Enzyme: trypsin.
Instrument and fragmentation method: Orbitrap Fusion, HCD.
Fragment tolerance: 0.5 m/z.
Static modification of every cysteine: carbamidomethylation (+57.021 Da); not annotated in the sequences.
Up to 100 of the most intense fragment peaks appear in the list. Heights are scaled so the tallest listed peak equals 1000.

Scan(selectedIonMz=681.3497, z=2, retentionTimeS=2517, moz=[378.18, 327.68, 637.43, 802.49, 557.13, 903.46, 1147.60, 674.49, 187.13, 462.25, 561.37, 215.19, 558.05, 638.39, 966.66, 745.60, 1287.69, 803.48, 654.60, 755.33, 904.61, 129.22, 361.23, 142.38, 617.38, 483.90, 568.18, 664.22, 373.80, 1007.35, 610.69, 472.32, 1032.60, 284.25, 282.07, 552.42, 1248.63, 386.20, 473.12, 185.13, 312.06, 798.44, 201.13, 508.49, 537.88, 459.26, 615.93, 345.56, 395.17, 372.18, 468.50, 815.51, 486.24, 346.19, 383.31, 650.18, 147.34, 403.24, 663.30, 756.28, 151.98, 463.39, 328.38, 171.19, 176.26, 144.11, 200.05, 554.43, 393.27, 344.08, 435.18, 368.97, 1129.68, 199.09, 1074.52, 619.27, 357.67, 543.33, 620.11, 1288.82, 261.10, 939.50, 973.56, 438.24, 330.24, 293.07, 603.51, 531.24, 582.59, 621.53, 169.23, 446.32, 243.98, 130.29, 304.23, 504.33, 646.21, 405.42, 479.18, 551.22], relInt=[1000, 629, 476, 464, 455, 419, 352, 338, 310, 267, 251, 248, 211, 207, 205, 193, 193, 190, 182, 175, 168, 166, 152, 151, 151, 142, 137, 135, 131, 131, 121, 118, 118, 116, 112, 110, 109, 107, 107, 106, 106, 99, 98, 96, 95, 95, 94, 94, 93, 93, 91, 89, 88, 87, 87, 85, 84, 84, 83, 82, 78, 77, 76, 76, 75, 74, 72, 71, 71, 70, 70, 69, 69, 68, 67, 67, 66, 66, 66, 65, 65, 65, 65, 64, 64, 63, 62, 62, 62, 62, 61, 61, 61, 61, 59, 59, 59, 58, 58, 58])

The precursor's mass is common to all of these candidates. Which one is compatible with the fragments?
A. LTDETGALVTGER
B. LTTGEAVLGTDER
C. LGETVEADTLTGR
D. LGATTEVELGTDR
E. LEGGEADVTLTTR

A (LTDETGALVTGER). Matches (b and y ions) = 15 for A, 6 for B, 4 for C, 6 for D and 6 for E.

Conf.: secure, 99%
Fragment matches: 187.13 a2, 215.19 b2, 304.23 y2, 330.24 b3, 361.23 y3, 459.26 b4, 462.25 y4, 463.39 y4 isotope, 543.33 y5-H2O, 561.37 y5, 617.38 b6, 674.49 y6, 745.60 y7, 802.49 y8, 803.48 y8 isotope, 903.46 y9, 904.61 y9 isotope, 973.56 a10, 1032.60 y10, 1129.68 y11-H2O, 1147.60 y11, 1248.63 y12